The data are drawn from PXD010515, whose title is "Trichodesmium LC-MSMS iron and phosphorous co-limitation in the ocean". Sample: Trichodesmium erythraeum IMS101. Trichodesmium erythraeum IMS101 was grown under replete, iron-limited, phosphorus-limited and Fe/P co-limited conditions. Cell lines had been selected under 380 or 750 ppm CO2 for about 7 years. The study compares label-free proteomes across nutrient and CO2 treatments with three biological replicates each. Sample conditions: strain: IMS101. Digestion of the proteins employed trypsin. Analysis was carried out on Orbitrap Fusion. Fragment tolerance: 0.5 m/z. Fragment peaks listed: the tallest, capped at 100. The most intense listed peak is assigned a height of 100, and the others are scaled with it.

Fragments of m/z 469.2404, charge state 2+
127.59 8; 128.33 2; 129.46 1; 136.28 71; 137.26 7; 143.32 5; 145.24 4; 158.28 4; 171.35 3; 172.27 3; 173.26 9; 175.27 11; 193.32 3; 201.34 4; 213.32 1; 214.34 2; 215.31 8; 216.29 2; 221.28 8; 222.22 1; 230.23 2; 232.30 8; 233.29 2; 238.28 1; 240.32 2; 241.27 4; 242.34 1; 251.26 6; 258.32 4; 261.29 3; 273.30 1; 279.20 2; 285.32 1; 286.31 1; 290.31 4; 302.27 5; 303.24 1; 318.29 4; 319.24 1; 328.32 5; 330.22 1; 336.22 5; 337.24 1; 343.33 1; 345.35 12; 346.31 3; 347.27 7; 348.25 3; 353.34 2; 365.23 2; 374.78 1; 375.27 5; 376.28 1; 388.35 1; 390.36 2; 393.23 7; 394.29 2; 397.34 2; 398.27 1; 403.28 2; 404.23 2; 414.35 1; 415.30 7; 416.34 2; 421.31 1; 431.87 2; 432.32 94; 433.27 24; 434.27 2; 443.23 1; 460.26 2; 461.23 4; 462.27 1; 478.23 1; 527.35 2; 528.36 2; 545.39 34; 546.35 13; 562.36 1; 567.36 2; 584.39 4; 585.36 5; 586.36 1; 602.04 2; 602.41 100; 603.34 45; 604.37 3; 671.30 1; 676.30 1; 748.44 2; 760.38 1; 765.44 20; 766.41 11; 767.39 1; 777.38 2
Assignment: GDYGISLGR, high, 99%
Modifications: none
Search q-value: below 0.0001
Neutral mass: 936.466 Da
Order not shown by the fragments: G1-D2
Marked peaks:
- 136.28: immonium Y
- 145.24: a2
- 158.28: y1-NH3
- 173.26: b2
- 175.27: y1
- 232.30: y2
- 318.29: b3-H2O
- 328.32: y3-NH3
- 336.22: b3
- 345.35: y3
- 365.23: a4
- 375.27: b4-H2O
- 376.28: b4-H2O+i
- 393.23: b4
- 394.29: b4+i
- 415.30: y4-NH3
- 416.34: y4-NH3+i
- 432.32: y4
- 433.27: y4+i
- 545.39: y5
- 546.35: y5+i
- 584.39: y6-H2O
- 602.41: y6
- 603.34: y6+i
- 765.44: y7
- 766.41: y7+i